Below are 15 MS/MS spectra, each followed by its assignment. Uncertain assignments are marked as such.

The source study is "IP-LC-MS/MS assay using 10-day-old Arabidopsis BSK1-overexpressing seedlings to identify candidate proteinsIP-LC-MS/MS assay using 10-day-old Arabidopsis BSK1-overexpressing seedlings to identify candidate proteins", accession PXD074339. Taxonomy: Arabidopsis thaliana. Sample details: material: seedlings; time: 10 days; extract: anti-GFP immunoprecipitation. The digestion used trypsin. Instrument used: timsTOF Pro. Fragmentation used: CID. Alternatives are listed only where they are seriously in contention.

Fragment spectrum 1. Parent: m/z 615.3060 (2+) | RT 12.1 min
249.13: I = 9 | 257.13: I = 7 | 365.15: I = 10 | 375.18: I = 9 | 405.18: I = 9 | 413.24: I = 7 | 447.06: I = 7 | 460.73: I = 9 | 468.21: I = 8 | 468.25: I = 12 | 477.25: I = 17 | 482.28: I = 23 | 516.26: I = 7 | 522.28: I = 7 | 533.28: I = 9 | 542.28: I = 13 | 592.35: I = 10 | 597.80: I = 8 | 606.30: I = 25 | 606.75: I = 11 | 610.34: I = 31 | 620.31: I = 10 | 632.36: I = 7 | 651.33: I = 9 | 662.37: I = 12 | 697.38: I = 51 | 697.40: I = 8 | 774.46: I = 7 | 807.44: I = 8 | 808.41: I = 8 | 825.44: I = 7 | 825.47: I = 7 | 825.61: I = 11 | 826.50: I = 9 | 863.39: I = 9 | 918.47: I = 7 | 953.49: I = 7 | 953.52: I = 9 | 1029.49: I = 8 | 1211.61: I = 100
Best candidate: EFQQSQH[Carbamidomethyl]LR
Assignment confidence: 70%
Peak identities: 405.18 is b3; 468.25 is y7-H2O 2+; 477.25 is y7 2+; 482.28 is y3; 606.30 is p-H2O 2+; 610.34 is y4; 697.38 is y5; 808.41 is y6-NH3; 825.44 is y6; 953.49 is y7

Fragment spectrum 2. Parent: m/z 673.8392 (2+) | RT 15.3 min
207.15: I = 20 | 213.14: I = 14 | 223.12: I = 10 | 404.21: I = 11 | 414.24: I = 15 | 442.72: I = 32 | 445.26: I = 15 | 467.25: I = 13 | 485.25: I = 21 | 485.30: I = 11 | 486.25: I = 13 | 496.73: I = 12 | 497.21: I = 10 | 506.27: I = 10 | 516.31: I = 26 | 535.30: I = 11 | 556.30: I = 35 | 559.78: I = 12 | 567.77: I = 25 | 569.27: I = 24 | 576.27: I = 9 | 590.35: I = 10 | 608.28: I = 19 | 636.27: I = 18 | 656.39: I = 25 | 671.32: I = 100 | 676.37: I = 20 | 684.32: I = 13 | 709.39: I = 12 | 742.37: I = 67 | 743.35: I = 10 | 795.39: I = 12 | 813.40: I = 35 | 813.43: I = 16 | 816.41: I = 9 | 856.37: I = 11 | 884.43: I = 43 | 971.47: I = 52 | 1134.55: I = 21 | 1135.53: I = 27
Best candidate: LVYSAAAN[Deamidated]ASHNK
Assignment confidence: 95%
Peak identities: 442.72 is y9 2+; 485.25 is y4; 556.30 is y5; 567.77 is y11 2+; 671.32 is y6; 676.37 is b7; 795.39 is y8-H2O; 813.40 is y8; 884.43 is y9; 971.47 is y10

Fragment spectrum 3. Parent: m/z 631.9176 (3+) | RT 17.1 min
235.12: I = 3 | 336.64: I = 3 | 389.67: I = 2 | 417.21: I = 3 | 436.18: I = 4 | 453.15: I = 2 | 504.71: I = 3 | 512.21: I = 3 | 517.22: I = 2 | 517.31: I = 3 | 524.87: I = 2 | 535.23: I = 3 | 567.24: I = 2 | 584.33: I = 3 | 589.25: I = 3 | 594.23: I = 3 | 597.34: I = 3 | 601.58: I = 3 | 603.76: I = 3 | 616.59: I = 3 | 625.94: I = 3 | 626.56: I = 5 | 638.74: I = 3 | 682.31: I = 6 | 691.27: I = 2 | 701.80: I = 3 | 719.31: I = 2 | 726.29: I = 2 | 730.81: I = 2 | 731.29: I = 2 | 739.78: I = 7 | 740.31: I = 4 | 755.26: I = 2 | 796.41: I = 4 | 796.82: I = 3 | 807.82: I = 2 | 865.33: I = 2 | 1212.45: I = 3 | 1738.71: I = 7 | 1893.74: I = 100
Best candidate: ERDC[Carbamidomethyl]EAQC[Carbamidomethyl]YEHYPH
Assignment confidence: 25%
Peak identities: 436.18 is b7-H2O 2+; 567.24 is y8 2+; 594.23 is y9-NH3 2+; 682.31 is y5; 739.78 is b11 2+; 1212.45 is b9

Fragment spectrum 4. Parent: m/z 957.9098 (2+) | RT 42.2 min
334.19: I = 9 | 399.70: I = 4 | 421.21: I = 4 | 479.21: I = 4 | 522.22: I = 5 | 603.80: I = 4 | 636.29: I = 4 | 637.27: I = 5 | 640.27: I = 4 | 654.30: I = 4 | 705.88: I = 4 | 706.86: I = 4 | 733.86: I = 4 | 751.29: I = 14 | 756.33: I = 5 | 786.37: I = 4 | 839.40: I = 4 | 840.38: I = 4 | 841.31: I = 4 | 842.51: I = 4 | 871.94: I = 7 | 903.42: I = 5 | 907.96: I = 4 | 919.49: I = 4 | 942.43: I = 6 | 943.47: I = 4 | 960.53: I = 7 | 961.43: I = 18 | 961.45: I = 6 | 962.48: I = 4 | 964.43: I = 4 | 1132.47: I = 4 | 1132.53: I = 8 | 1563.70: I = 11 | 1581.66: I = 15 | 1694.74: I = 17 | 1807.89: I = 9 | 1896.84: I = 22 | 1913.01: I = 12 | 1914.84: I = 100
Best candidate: GYLSC[Carbamidomethyl]TTGNPIDDC[Carbamidomethyl]WR
Assignment confidence: 90%
Peak identities: 334.19 is b3; 421.21 is b4; 751.29 is y5; 961.43 is y7; 1581.66 is y13; 1694.74 is y14; 1914.84 is p

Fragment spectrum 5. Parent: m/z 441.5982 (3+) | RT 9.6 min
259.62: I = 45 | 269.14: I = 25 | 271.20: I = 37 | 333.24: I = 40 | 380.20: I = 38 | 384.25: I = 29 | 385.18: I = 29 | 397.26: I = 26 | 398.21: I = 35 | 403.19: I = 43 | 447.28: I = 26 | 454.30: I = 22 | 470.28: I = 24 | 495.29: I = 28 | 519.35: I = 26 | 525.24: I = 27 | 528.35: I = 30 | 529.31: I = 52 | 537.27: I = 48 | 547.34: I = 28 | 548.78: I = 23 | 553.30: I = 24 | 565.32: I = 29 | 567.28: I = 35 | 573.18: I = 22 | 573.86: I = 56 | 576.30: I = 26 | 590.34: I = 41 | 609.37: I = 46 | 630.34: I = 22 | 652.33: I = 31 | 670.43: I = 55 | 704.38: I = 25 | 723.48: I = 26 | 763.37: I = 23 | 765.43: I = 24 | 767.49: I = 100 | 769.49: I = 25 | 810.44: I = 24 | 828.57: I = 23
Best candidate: SAATPKPAAPVK[Carbamidomethyl]K
Assignment confidence: 35%
Peak identities: 384.25 is y7 2+; 528.35 is y4; 547.34 is y10 2+; 573.86 is y11-H2O 2+; 609.37 is y12-H2O 2+; 670.43 is y6; 767.49 is y7

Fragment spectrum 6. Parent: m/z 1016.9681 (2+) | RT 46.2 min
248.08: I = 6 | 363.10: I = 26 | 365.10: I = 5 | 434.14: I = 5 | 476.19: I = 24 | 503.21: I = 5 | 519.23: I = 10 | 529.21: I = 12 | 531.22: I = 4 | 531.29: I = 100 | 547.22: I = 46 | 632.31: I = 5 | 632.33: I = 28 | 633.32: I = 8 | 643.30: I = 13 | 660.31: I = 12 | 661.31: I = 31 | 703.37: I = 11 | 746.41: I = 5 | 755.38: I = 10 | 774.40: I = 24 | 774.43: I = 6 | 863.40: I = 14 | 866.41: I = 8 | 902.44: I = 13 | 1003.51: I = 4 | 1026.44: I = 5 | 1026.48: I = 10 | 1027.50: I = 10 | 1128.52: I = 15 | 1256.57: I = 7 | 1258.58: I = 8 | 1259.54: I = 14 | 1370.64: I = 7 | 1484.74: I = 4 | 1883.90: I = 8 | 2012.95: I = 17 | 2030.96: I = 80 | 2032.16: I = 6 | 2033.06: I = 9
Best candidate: AETNMLLMSPMSQ[Deamidated]TPHSR picked at isotope +1
Assignment confidence: 25%
Next best: M[Oxidation]ARGSSQSQQSTSTGSSTAR picked at isotope +2 (prob. 20%)
Peak identities (first sequence): 519.23 is a5; 529.21 is b5-H2O; 547.22 is b5; 632.31 is a6; 660.31 is b6; 755.38 is b7-H2O; 1128.52 is y10; 1259.54 is y11

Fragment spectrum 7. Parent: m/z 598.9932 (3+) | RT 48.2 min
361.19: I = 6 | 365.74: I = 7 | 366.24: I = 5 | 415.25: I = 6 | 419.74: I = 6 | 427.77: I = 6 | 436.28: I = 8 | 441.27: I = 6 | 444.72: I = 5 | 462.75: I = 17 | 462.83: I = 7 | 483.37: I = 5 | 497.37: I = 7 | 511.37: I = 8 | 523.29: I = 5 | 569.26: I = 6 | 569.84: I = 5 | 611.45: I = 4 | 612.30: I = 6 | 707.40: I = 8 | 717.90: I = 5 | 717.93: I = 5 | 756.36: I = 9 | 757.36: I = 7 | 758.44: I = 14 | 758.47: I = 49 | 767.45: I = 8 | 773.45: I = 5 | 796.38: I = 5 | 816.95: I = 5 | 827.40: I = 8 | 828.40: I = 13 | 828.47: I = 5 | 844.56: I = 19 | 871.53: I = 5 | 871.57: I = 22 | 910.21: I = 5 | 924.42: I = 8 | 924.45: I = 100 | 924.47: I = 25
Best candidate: FNVLK[Carbamidomethyl]VIPAGSSSSFGK
Assignment confidence: 35%
Peak identities: 361.19 is b3; 427.77 is b7-NH3 2+; 436.28 is b7 2+; 612.30 is y6; 717.90 is y14 2+; 756.36 is y8; 758.44 is b6; 767.45 is y15 2+; 827.40 is y9; 871.53 is b7; 924.45 is y10

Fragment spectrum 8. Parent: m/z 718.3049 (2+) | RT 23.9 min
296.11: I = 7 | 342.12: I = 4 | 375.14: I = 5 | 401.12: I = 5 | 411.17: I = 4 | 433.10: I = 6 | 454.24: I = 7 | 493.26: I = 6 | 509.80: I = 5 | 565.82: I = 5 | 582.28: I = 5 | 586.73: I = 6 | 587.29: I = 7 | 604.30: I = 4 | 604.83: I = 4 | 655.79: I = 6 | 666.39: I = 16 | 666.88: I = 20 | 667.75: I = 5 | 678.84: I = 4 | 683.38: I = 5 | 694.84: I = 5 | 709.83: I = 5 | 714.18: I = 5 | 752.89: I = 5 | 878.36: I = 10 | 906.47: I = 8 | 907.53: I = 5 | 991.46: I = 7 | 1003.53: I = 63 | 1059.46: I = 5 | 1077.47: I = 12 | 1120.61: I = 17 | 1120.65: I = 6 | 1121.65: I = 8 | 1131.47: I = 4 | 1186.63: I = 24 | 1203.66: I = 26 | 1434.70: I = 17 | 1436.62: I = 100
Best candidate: C[Pyro-carbamidomethyl]EC[Carbamidomethyl]PPGFKGDGTK
Assignment confidence: 40%
Peak identities: 493.26 is y10-H2O 2+; 582.28 is y11 2+; 906.47 is y9; 1003.53 is y10

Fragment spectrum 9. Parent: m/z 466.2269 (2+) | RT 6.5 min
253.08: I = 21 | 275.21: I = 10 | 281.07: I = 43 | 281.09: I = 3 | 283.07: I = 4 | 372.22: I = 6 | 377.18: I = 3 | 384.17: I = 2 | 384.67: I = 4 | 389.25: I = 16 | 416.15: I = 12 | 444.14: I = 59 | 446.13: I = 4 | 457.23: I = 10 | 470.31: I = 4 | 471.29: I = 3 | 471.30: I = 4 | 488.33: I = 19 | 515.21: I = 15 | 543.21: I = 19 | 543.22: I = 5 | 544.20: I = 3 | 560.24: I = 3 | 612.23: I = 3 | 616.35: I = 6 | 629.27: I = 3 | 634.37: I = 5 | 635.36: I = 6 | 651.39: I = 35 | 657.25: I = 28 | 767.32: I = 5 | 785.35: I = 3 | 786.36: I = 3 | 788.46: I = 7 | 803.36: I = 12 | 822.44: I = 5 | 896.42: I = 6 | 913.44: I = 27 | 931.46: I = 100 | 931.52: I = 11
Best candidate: C[Pyro-carbamidomethyl]HYVNKK
Assignment confidence: 90%
Peak identities: 253.08 is a2; 275.21 is y2; 281.07 is b2; 372.22 is y3-NH3; 384.17 is b6-H2O 2+; 389.25 is y3; 444.14 is b3; 457.23 is p-H2O 2+; 470.31 is y4-H2O; 471.30 is y4-NH3; 488.33 is y4; 515.21 is a4; 543.21 is b4; 634.37 is y5-NH3; 651.39 is y5; 657.25 is b5; 785.35 is b6; 788.46 is y6; 931.46 is p

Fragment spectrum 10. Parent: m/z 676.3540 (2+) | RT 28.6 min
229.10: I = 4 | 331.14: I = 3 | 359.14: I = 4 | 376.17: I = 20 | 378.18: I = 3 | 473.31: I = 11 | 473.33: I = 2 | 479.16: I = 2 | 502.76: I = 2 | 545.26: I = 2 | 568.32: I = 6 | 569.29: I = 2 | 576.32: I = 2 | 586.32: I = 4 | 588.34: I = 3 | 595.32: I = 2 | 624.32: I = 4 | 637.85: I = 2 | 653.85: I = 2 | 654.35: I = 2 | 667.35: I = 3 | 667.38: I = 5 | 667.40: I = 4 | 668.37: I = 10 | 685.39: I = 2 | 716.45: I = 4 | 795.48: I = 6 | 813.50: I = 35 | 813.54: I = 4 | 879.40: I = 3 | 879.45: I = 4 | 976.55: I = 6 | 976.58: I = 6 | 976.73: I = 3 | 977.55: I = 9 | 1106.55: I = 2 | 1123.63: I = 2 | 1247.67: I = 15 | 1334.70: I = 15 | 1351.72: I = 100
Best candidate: NNFYPKDINVK
Assignment confidence: 99%
Peak identities: 229.10 is b2; 359.14 is b3-NH3; 376.17 is b3; 473.31 is y4; 545.26 is b9-NH3 2+; 568.32 is int PKDIN; 588.34 is y5; 667.35 is p-H2O 2+; 667.38 is int PKDINV; 716.45 is y6; 795.48 is y7-H2O; 813.50 is y7; 879.40 is b7; 976.55 is y8; 1106.55 is b9; 1123.63 is y9; 1351.72 is p

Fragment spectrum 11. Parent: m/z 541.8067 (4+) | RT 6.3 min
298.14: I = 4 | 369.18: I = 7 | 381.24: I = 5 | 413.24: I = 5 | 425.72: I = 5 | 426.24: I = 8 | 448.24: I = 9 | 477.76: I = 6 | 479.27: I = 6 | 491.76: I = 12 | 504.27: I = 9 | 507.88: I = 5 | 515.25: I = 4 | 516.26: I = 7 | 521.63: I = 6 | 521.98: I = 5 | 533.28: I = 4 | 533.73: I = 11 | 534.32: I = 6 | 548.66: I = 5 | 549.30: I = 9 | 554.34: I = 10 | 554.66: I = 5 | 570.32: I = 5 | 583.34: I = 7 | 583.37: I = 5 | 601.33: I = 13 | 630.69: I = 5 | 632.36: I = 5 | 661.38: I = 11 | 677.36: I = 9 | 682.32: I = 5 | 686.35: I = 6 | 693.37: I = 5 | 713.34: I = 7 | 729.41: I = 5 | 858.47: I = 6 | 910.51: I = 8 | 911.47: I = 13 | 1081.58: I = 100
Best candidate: AEKKPAEK[Carbamidomethyl]KPAAEKPVEEK
Assignment confidence: 5%
Next best: AEKKPAEKK[Carbamidomethyl]PAAEKPVEEK (prob. 5%); AEK[Carbamidomethyl]KPAEKKPAAEKPVEEK (prob. 5%); AEKK[Carbamidomethyl]PAEKKPAAEKPVEEK (prob. 5%)
Positional isomers that this scan does not fully resolve.
Peak identities (first sequence): 298.14 is int PAE; 369.18 is int PAAE; 479.27 is b13 3+; 491.76 is y9-H2O 2+; 504.27 is y4; 521.98 is b14 3+; 534.32 is b9 2+; 549.30 is y10 2+; 554.34 is b5; 601.33 is y5; 729.41 is y6; 858.47 is y7

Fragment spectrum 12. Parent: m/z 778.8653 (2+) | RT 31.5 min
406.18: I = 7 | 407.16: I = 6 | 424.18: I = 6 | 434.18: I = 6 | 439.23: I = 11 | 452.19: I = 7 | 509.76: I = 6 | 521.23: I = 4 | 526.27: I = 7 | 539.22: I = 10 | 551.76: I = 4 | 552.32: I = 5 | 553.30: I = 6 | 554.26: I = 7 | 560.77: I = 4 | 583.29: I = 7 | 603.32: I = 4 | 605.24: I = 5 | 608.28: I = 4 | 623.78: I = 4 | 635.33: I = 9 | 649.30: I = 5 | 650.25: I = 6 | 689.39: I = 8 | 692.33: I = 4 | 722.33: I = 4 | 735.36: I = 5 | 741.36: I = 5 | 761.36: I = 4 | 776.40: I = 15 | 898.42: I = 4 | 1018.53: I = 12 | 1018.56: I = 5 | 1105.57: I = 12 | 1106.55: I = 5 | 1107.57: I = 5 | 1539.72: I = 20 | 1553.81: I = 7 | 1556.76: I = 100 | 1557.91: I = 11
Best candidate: SSNYSELSHLYEK
Assignment confidence: 85%
Peak identities: 424.18 is a4; 439.23 is y3; 452.19 is b4; 509.76 is y8 2+; 539.22 is b5; 650.25 is b6-H2O; 735.36 is y12 2+; 776.40 is y6; 1018.53 is y8; 1105.57 is y9

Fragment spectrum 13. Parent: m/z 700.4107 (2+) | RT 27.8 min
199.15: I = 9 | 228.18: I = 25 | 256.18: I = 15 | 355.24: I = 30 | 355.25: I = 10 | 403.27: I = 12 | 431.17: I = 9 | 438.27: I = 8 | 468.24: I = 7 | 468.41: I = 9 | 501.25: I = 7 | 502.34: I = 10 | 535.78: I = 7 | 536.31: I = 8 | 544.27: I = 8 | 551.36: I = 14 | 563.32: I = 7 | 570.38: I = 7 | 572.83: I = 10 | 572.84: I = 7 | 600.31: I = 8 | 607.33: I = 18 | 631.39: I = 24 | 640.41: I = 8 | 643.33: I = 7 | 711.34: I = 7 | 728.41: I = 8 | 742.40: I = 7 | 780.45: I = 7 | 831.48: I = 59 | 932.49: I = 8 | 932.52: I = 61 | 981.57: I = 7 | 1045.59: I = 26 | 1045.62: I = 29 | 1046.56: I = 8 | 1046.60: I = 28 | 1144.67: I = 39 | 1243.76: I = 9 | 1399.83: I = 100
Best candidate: [Carbamidomethyl]-VVVLTAEEVQKK
Assignment confidence: 70%
Peak identities: 355.24 is b3; 403.27 is y3; 502.34 is y4; 551.36 is b5-H2O; 572.83 is y10 2+; 631.39 is y5; 640.41 is b6; 742.40 is y6-H2O; 831.48 is y7; 932.52 is y8; 1045.59 is y9; 1144.67 is y10; 1243.76 is y11; 1399.83 is p

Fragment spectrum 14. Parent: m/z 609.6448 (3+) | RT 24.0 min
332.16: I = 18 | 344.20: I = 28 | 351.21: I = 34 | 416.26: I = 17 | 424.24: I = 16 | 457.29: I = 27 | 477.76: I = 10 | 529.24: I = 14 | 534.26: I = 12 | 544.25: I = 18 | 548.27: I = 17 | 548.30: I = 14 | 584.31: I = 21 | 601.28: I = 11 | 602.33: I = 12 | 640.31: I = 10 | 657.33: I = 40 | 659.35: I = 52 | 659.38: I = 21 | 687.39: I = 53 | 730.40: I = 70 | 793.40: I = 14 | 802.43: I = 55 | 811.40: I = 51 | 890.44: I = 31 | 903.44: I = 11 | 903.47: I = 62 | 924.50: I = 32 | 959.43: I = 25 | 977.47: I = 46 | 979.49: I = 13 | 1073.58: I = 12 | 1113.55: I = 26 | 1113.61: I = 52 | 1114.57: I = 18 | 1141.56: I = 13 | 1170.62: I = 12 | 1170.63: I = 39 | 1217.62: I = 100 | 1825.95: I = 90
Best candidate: KGENDLPGLTDTEK[Carbamidomethyl]PR
Assignment confidence: 35%
Peak identities: 344.20 is y5 2+; 457.29 is y3; 640.31 is b6-NH3; 657.33 is b6; 687.39 is y5; 793.40 is b8-H2O; 802.43 is y6; 811.40 is b8; 903.44 is y7; 924.50 is b9; 1073.58 is y9; 1170.62 is y10

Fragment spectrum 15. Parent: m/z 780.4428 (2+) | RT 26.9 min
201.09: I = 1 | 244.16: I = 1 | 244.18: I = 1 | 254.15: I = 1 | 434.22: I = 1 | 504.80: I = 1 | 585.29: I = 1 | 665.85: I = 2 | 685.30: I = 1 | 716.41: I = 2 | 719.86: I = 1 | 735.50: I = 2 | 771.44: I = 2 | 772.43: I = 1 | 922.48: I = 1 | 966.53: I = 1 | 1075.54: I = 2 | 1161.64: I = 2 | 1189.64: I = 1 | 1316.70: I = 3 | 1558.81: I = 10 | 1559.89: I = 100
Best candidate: [Carbamidomethyl]-YGRPLLGC[Carbamidomethyl]TIKPK
Assignment confidence: 30%
Peak identities: 244.16 is y2; 434.22 is b3; 771.44 is p-H2O 2+; 1075.54 is b9; 1316.70 is b11